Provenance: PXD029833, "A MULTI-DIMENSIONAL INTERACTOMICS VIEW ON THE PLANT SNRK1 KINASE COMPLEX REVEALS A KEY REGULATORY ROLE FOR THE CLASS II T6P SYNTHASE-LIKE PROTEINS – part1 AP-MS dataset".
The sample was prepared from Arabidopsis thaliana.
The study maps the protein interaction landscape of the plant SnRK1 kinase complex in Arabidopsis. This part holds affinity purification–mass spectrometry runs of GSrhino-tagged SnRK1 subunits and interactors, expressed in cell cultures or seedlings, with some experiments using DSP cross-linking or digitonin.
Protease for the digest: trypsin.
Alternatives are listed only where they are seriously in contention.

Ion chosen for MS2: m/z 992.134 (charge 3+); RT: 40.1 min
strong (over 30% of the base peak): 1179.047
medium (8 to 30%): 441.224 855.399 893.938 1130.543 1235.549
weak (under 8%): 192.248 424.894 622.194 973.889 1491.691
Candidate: FDLNQPSEQEPSDHQIQLVNVDEHR
How sure: 60%
Alternative assignments: something unlisted [40%]
Observed mass: 2973.380 Da
Identified fragments: 441.224: y3 | 893.938: y15(2+) | 1130.543: y19(2+) | 1179.047: y20(2+)